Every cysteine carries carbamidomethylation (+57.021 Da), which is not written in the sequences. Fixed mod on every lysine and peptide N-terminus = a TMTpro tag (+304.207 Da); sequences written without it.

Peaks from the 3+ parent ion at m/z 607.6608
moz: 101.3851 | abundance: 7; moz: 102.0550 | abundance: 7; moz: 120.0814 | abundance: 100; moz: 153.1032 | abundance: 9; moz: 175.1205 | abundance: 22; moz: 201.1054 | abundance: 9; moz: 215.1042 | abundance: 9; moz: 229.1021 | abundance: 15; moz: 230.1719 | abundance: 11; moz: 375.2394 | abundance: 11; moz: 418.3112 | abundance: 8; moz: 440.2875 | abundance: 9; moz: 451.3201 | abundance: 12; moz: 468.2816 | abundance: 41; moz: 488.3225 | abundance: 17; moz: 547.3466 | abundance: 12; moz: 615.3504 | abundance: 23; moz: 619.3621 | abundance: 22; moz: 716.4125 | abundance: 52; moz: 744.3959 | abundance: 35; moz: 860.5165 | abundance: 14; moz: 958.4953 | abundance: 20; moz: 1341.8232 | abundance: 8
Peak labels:
imm F 120.0814
y6 716.4125
b1 468.2816
b3 744.3959
b2 615.3504
y5 619.3621
y1 175.1205
b5 958.4953
y4 488.3225
int. PM 229.1021
y3 375.2394
a1 440.2875
int. PM-CO 201.1054
int. VD 215.1042
imm E 102.0550
Possible peptides:
1) YFEVDFPMIVTR	almost certain, 99%
Modified residues: only the fixed ones | Formula: C80[13C]7H130N16[15N]2O22S | Calculated monoisotopic mass: 1819.9503 Da | Matched intensity: 83% | Protein match: Leucine carboxyl methyltransferase 1 (Lcmt1, A2RTH5) | Location: 116-127 | Organism: Mus musculus

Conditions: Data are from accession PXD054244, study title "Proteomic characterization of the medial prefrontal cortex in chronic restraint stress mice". The material is from Mus musculus. Sample conditions: material: medial prefrontal cortex. Proteins were cut into peptides with trypsin. These spectra were measured on Orbitrap Fusion Lumos.